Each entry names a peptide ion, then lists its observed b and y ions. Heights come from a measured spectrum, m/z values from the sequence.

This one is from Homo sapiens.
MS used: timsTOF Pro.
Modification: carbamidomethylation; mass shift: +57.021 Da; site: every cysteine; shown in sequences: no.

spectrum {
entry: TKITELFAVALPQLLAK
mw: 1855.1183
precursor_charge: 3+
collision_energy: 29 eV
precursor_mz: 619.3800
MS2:
331.234 (38) y3;
335.218 (57) y6^2+;
343.234 (29) b3;
444.318 (46) y4;
537.813 (100) b10^2+;
669.429 (25) y6;
782.513 (45) y7;
833.477 (51) b7;
853.551 (27) y8;
904.514 (31) b8;
1023.656 (24) y10;
1074.619 (18) b10
}

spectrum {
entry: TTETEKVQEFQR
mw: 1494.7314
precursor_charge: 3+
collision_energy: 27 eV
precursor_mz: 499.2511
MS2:
203.103 (32) b2;
303.178 (100) y2;
332.145 (50) b3;
450.246 (81) y3;
467.759 (77) y7^2+;
532.280 (97) y8^2+;
579.289 (64) y4;
582.804 (82) y9^2+;
647.325 (71) y10^2+;
690.330 (41) b6;
697.849 (47) y11^2+;
707.347 (83) y5;
806.416 (69) y6;
917.457 (39) b8;
934.510 (65) y7;
1063.553 (16) y8;
1164.601 (51) y9
}

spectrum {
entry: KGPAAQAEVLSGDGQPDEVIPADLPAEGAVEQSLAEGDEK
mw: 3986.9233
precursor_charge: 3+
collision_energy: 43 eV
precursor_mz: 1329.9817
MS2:
354.214 (39) b4;
448.204 (84) y4;
577.246 (34) y5;
638.307 (56) y12^2+;
648.284 (88) y6;
705.355 (86) b15^2+;
761.368 (65) y7;
815.384 (64) y16^2+;
852.457 (54) b9;
875.916 (86) b18^2+;
925.450 (100) b19^2+;
965.541 (31) b10;
976.458 (8) y9;
981.992 (55) b20^2+;
1013.484 (51) y20^2+;
1066.037 (81) b22^2+;
1070.026 (66) y21^2+;
1105.501 (55) y10;
1180.092 (80) b24^2+;
1224.622 (34) b13;
1328.659 (21) b27^2+;
1409.702 (47) b15
}

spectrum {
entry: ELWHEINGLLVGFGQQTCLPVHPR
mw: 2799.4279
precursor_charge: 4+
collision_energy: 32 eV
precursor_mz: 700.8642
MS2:
272.172 (35) y2;
409.231 (85) y3;
554.290 (31) y9^2+;
566.272 (41) b4;
605.352 (100) y5;
646.830 (48) y11^2+;
695.315 (85) b5;
718.436 (34) y6;
748.875 (66) y13^2+;
798.409 (44) y14^2+;
808.399 (47) b6;
854.951 (63) y15^2+;
878.466 (58) y7;
922.442 (11) b7;
979.463 (38) b8;
979.514 (44) y8;
1092.547 (23) b9;
1107.573 (32) y9
}

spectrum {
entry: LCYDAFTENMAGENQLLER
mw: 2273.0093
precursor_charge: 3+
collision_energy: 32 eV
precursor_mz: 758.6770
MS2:
274.122 (33) b2;
304.162 (18) y2;
417.246 (34) y3;
437.185 (19) b3;
479.751 (24) y8^2+;
515.270 (56) y9^2+;
530.330 (8) y4;
552.212 (24) b4;
623.249 (44) b5;
658.388 (21) y5;
702.333 (24) y12^2+;
752.857 (30) y13^2+;
770.318 (38) b6;
772.431 (45) y6;
826.391 (38) y14^2+;
871.365 (14) b7;
901.474 (27) y7;
958.495 (100) y8;
1000.408 (15) b8;
1000.955 (17) y17^2+;
1029.532 (19) y9;
1114.451 (35) b9;
1160.573 (20) y10;
1274.616 (24) y11;
1316.529 (14) b11;
1373.550 (18) b12;
1403.658 (4) y12
}

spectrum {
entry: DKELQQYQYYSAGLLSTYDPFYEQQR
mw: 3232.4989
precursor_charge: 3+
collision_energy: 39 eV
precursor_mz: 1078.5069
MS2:
431.236 (55) y3;
560.279 (54) y4;
614.314 (21) b5;
723.342 (41) y5;
742.373 (52) b6;
773.862 (71) y12^2+;
787.860 (40) b13^2+;
830.404 (6) y13^2+;
844.402 (55) b14^2+;
900.944 (55) b15^2+;
905.436 (35) b7;
937.950 (65) y16^2+;
967.463 (62) y7;
994.984 (100) b17^2+;
1033.495 (57) b8;
1076.515 (38) b18^2+;
1082.490 (27) y8;
1134.029 (61) b19^2+;
1245.553 (45) y9;
1337.621 (29) b22^2+;
1346.601 (44) y10;
1530.201 (7) b25^2+
}

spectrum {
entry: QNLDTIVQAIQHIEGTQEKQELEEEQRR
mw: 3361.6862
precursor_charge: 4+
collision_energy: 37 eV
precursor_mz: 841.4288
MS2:
243.109 (79) b2;
356.193 (20) b3;
359.186 (79) y5^2+;
459.279 (30) y3;
480.249 (51) y7^2+;
572.267 (23) b5;
608.799 (56) y9^2+;
672.847 (100) y10^2+;
737.368 (6) y11^2+;
801.398 (21) y12^2+;
880.432 (47) y14^2+;
944.953 (40) y15^2+;
959.490 (39) y7;
1001.495 (60) y16^2+;
1070.025 (52) y17^2+;
1088.533 (12) y8;
1190.596 (24) y19^2+;
1224.658 (10) b11;
1226.115 (40) y20^2+;
1290.144 (40) y21^2+;
1339.678 (13) y22^2+
}

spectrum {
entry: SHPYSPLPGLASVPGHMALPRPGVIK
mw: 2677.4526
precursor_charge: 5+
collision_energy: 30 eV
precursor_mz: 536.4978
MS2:
225.098 (31) b2;
541.331 (100) y10^2+;
572.246 (92) b5;
609.861 (76) y11^2+;
686.898 (69) y13^2+;
736.432 (79) y14^2+;
766.493 (37) y7;
782.383 (46) b7
}

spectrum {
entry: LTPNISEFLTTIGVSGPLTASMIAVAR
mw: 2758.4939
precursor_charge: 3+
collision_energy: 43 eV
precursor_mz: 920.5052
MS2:
246.156 (88) y2;
529.346 (100) y5;
747.418 (10) y7;
818.455 (33) y8;
902.462 (77) b8;
919.503 (63) y9;
1015.546 (57) b9;
1032.587 (49) y10;
1129.640 (63) y11;
1186.661 (34) y12;
1273.693 (57) y13;
1429.783 (49) y15
}

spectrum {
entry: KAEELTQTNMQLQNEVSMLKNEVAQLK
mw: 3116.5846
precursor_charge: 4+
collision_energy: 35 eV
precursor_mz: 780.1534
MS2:
329.182 (35) b3;
388.255 (47) y3;
401.227 (48) y7^2+;
451.235 (78) b8^2+;
458.225 (69) b4;
459.293 (84) y4;
465.274 (61) y8^2+;
508.256 (67) b9^2+;
558.361 (54) y5;
571.309 (47) b5;
573.777 (61) b10^2+;
587.337 (61) y10^2+;
630.853 (67) y11^2+;
637.806 (100) b11^2+;
672.356 (63) b6;
687.404 (29) y6;
694.348 (73) b12^2+;
800.415 (34) b7;
801.446 (74) y7;
801.930 (63) y14^2+;
865.959 (89) y15^2+;
879.920 (44) b15^2+;
901.463 (46) b8;
922.501 (70) y16^2+;
929.541 (14) y8;
986.530 (48) y17^2+;
1015.505 (27) b9;
1052.050 (37) y18^2+;
1109.072 (81) y19^2+;
1146.546 (50) b10;
1159.596 (57) y20^2+;
1223.625 (36) y21^2+;
1274.604 (39) b11
}

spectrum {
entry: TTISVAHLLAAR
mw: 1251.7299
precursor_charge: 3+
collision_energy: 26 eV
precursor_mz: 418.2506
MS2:
317.193 (91) y3;
340.714 (96) y6^2+;
376.232 (100) y7^2+;
425.767 (71) y8^2+;
430.277 (57) y4;
469.283 (72) y9^2+;
502.287 (45) b5;
543.361 (55) y5;
576.348 (74) y11^2+;
680.420 (73) y6;
751.457 (38) y7;
850.526 (9) y8;
937.558 (46) y9
}

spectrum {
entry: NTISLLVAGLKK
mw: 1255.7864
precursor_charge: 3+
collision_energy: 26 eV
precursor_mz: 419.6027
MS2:
275.208 (49) y2;
445.313 (66) y4;
516.350 (100) y5;
571.879 (18) y11^2+;
615.419 (64) y6;
728.503 (57) y7;
841.587 (6) y8;
928.619 (14) y9
}

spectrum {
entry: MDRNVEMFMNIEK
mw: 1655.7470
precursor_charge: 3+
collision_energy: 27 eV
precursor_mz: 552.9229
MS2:
276.155 (45) y2;
389.239 (41) y3;
403.176 (57) b3;
503.282 (56) y4;
517.219 (41) b4;
616.287 (56) b5;
634.323 (31) y5;
691.307 (55) b11^2+;
705.847 (77) y11^2+;
745.330 (100) b6;
763.361 (46) y12^2+;
781.391 (26) y6;
876.370 (47) b7;
912.432 (61) y7;
1023.439 (40) b8
}

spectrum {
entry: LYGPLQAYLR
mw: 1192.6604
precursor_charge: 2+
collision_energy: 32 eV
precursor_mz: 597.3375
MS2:
277.155 (29) b2;
288.203 (27) y2;
334.176 (18) b3;
431.229 (12) b4;
451.266 (8) y3;
522.303 (99) y4;
544.313 (5) b5;
650.362 (94) y5;
672.372 (15) b6;
743.409 (15) b7;
763.446 (78) y6;
860.499 (16) y7;
906.472 (11) b8;
917.520 (100) y8;
1019.556 (10) b9;
1080.584 (17) y9
}